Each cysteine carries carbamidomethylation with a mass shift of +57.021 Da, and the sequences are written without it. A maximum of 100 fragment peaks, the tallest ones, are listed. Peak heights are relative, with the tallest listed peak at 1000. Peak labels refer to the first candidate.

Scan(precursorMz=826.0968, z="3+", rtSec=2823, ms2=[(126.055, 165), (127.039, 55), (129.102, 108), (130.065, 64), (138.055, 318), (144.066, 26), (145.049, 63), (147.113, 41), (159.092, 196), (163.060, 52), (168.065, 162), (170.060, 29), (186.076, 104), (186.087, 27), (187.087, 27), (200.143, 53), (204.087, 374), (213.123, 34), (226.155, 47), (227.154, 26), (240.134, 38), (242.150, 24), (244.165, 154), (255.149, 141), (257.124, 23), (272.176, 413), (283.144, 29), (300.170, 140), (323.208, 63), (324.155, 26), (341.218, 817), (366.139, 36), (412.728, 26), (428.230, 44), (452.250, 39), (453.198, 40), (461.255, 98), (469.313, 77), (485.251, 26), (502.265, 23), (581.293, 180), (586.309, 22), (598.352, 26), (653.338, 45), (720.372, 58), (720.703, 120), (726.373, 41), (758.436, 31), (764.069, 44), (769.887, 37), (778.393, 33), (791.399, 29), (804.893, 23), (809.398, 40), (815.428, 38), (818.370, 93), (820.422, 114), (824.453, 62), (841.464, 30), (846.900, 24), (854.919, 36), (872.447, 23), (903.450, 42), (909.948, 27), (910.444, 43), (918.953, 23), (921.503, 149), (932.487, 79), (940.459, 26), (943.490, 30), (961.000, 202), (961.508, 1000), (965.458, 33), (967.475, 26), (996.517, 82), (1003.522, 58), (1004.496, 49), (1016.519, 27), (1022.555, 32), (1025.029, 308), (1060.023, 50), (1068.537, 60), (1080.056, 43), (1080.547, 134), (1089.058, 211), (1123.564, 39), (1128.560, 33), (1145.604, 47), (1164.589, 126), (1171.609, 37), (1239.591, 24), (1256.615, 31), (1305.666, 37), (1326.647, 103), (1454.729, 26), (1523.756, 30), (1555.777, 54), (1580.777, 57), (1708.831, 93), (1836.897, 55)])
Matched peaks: {"y(1) +K": 147.113, "y(2) +P": 244.165, "y(3) +P": 341.218, "y(4) +K": 469.313, "y(5) +E": 598.352, "y(7) +PE": 824.453, "y(7)++": 412.728, "y(8) +P": 921.503, "y(8)++": 461.255, "y(9) +T": 1022.555, "y(12) +PGE": 1305.666, "y(12)++": 653.338, "y(15)++ +RPA": 815.428, "y(17)++ +PH": 932.487, "y(18)++ +G": 961.000, "y(19)++ +A": 996.517, "y(20)++ +G": 1025.029, "y(21)++ +Q": 1089.058, "y(21)+++": 726.373, "y(22)++ +L": 1145.604, "y(22)+++": 764.069, "b(2) +WL": 300.170, "b(3) +Q": 428.230, "b(4) +G": 485.251, "b(9)": 1003.522, "b(9)++": 502.265, "b(11) +PA": 1171.609, "b(11)++": 586.309, "b(14) +PGE": 1454.729, "b(15) +T": 1555.777, "b(15)++": 778.393, "b(19)++": 1004.496, "b(20)++ +K": 1068.537, "y(1)-H2O": 129.102, "y(2)-H2O": 226.155, "y(3)-H2O": 323.208, "y(8)-H2O++": 452.250, "y(20)-NH3++": 1016.519, "y(21)-H2O++": 1080.056, "y(21)-NH3++": 1080.547, "b(20)-NH3++": 1060.023, "a(2)": 272.176, "p-NH3+++": 820.422, "int QG": 186.087, "int LQ": 242.150, "int QGA": 257.124, "int PPE": 324.155, "int PPEE": 453.198, "int PPEEK": 581.293, "immonium W": 159.092}
Best candidate: WLQGAGPHRPAPGETPPEEKPPK
ID confidence: 0.99
Competing matches: none found
Formula: C112H170N32O32
Precursor mass error: +1.1 ppm
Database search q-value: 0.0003
Peptide ends: one end was not made by the enzyme
Residues the ladder does not order: P7-H8, P10-A11, P12-E14, P17-E18

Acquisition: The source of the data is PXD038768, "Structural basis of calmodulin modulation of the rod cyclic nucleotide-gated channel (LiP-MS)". Sample: Bos taurus. Sample conditions: material: rod outer segment membranes. Peptides were produced with trypsin as the protease. Acquisition details: instrument Orbitrap Exploris 480, fragmentation HCD.